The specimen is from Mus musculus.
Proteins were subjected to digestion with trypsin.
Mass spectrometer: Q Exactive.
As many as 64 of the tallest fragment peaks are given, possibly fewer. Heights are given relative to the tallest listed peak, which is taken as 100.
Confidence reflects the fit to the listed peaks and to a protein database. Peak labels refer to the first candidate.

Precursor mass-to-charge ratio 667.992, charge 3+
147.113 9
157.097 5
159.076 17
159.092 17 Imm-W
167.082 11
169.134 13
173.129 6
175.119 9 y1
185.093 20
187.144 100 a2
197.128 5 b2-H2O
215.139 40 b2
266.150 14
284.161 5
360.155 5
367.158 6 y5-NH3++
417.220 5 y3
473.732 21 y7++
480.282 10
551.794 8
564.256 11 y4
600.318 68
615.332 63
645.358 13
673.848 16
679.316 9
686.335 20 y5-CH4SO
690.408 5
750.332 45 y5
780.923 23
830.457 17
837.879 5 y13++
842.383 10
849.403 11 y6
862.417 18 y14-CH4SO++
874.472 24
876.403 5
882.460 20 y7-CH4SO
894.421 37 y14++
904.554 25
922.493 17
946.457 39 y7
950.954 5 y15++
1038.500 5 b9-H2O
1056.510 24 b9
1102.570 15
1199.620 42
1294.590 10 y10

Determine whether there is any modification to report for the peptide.
Yes. Modification entry: oxidation on M13.

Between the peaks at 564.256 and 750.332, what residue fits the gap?
The spacing comes out at 186.076. That corresponds to tryptophan (W), residue mass 186.079.

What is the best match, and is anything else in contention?
1. TLLDQHGQYPVWM[Oxidation]NQR: firm, 99%

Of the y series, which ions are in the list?
y1, y3, y4, y5, y6, y7, y10, y13, y14 and y15.

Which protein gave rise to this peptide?
Protein LLP homolog (Llph, Q9D945), residues 89 to 104.

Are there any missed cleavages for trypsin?
No.

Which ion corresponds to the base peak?
Peak m/z 187.144 -> a2: the first 2 residues (TL), charge 1+, minus CO.